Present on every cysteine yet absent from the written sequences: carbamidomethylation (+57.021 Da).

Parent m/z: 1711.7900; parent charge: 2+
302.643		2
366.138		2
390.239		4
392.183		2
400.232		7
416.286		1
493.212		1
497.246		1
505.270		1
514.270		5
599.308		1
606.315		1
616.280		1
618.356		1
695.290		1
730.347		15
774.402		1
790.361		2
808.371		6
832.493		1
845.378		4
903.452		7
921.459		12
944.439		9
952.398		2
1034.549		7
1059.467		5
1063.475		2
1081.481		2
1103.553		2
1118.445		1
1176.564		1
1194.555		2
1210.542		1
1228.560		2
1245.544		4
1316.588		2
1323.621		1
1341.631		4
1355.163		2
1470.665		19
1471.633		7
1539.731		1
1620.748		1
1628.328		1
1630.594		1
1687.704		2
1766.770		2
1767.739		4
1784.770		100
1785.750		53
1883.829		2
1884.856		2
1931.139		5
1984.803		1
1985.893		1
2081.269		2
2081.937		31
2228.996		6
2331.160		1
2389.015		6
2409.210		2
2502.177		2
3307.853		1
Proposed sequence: ILYLDSSEICFPTVPGCPGAWDVDSENPQR - secure
Mods: only the fixed ones
Chemical formula: C150H224N38O50S2
Theoretical neutral mass: 3421.5595 Da
Precursor mass error: +1.7 ppm
Intensity explained: 70%
Species: Homo sapiens
Measured neutral mass: 3421.565 Da
Peak annotations: 390.24 = b3, 392.18 = internal-YLD, 400.23 = y3, 497.25 = y4-NH3, 514.27 = y4, 618.36 = b5, 730.35 = y6, 774.40 = b7-H2O, 845.38 = y7, 903.45 = b8-H2O, 921.46 = b8, 944.44 = y8, 1034.55 = b9, 1059.47 = y9, 1176.56 = b10-H2O, 1194.56 = b10, 1245.54 = y10, 1316.59 = y11, 1323.62 = b11-H2O, 1341.63 = b11, 1470.67 = y13, 1539.73 = b13, 1687.70 = y15, 1766.77 = y16-H2O, 1767.74 = y16-NH3, 1784.77 = y16, 1883.83 = y17, 2081.94 = y19, 2229.00 = y20, 2389.02 = y21

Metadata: Sample: Homo sapiens. Protease: trypsin. Fragmentation used: HCD.